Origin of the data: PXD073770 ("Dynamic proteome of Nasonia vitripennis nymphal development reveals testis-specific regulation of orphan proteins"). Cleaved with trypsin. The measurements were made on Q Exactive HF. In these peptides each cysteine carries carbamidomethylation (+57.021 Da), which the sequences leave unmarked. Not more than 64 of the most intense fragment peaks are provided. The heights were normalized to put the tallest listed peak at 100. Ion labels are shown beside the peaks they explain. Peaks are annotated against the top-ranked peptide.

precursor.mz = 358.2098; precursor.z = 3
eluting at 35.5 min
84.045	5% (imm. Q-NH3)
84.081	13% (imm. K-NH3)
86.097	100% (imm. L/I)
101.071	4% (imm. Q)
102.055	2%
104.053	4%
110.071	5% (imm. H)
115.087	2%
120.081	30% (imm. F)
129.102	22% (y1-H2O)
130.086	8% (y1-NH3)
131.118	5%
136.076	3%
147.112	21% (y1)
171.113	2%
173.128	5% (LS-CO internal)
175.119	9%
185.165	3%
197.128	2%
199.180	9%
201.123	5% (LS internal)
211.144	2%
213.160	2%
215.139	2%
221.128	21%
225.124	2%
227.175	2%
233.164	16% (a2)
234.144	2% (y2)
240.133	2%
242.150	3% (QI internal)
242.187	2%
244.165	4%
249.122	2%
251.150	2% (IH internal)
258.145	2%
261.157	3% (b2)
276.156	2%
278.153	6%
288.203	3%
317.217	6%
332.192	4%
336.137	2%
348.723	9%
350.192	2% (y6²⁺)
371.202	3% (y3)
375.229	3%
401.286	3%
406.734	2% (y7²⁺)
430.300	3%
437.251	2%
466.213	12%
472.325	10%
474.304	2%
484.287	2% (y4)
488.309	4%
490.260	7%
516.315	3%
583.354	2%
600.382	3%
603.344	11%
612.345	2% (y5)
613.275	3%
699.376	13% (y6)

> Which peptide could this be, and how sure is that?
{"IFLSQIHSK": "high"}